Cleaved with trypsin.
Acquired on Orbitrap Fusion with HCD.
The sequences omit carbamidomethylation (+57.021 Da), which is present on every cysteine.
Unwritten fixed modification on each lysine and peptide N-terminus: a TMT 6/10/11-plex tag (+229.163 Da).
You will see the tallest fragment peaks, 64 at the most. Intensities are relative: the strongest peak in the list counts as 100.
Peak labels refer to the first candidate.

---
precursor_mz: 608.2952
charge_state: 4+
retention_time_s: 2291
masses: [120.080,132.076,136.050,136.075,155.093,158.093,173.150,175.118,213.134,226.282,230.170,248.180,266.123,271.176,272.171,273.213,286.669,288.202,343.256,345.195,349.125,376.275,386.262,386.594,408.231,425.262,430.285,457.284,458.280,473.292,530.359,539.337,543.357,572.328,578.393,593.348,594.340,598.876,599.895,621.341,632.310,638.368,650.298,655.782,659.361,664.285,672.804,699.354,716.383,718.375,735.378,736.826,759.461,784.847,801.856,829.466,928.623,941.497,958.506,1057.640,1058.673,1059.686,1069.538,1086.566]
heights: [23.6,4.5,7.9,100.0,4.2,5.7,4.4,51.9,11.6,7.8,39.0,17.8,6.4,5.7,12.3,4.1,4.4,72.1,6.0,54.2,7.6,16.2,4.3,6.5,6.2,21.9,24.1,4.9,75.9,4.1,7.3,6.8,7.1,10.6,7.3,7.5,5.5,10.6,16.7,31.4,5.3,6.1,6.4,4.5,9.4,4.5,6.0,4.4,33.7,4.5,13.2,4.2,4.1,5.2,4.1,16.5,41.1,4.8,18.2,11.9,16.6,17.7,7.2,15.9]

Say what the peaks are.
120.08 is imm(F), 136.08 is imm(Y), 158.09 is y1-NH3, 175.12 is y1, 213.13 is y3++, 230.17 is whole tag, 266.12 is int(HQ), 271.18 is y2-NH3, 286.67 is y4++, 288.20 is y2, 345.20 is b1, 408.23 is y3-NH3, 425.26 is y3, 430.29 is a2, 458.28 is b2, 572.33 is y4, 593.35 is a3, 621.34 is b3, 659.36 is y5, 664.29 is b9-NH3++, 672.80 is b9++, 699.35 is y6-NH3, 716.38 is y6, 736.83 is b10++, 829.47 is y7, 958.51 is y8, 1069.54 is y9-NH3, 1086.57 is y9

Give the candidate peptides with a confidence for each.
* DLYNQDDNHQELGSFHIR [firm, 99%]